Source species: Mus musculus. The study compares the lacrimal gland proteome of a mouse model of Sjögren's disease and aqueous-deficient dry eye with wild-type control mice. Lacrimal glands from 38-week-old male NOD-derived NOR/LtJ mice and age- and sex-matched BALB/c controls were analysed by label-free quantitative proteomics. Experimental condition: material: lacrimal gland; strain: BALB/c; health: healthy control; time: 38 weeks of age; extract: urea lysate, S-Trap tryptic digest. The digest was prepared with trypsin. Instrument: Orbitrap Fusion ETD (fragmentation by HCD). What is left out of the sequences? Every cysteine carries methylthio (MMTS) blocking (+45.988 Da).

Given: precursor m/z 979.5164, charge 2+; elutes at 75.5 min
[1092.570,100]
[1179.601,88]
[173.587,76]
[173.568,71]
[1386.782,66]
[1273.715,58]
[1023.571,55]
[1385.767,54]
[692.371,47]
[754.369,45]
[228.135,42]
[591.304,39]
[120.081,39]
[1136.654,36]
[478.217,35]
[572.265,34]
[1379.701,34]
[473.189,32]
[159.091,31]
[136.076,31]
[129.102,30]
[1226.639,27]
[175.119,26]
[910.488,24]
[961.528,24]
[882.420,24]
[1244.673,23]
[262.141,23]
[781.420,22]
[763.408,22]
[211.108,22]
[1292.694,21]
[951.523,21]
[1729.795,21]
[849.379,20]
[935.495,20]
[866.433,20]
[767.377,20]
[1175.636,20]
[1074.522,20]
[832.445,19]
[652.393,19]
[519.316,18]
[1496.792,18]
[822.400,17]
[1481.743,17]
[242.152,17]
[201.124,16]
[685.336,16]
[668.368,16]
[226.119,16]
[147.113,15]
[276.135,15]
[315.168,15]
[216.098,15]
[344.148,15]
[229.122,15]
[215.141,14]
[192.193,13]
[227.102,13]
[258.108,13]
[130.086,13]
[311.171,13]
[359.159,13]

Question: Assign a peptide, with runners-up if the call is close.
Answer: DDLEVIHLIEEHQLVR
How sure: firm
Other contenders: none in contention

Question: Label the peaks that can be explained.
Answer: 175.119 (y(1)), 344.148 (b(3)), 473.189 (b(4)), 572.265 (b(5)), 652.393 (y(5)), 685.336 (b(6)), 763.408 (y(6)-H2O), 781.420 (y(6)), 822.400 (b(7)), 910.488 (y(7)), 935.495 (b(8)), 1023.571 (y(8)), 1136.654 (y(9)), 1273.715 (y(10)), 1386.782 (y(11))

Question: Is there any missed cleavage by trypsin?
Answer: Zero missed sites.

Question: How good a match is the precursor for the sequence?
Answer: Referenced to the computed m/z of 979.5207, the error is -4.4 ppm.

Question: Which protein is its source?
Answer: RNA-binding protein Ro60 (RO60, O08848), residues 240 to 255.